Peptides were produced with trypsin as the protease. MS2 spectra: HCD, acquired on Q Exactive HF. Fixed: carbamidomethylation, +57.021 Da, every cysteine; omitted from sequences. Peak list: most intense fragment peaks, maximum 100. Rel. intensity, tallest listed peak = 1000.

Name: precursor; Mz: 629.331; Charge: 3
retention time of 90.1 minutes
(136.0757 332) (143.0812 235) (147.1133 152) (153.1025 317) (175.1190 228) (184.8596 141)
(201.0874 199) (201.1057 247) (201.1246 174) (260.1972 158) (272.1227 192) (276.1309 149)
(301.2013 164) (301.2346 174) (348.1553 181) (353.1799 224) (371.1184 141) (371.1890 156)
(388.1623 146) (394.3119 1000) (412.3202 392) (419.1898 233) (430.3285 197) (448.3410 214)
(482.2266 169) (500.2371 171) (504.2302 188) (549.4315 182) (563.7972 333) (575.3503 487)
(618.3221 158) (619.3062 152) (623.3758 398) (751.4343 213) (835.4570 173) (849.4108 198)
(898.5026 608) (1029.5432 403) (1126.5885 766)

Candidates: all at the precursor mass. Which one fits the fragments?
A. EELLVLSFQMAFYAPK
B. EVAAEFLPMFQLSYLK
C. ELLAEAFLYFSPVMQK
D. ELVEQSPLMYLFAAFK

B - EVAAEFLPMFQLSYLK. The matched b and y ions number 1 for A, 10 for B, 1 for C and 1 for D.

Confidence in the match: very strong
Fragment assignments: 147.1133 -> y1, 260.1972 -> y2, 623.3758 -> y5, 751.4343 -> y6, 898.5026 -> y7, 1029.5432 -> y8, 1126.5885 -> y9, 563.7972 -> y9^2, 371.1890 -> b4, 500.2371 -> b5, 353.1799 -> b4-H2O, 482.2266 -> b5-H2O, 201.1246 -> a2, 143.0812 -> AA internal, 201.0874 -> AE internal, 272.1227 -> AAE internal, 348.1553 -> AEF internal, 419.1898 -> AAEF internal, 504.2302 -> PMFQ internal, 136.0757 -> imm Y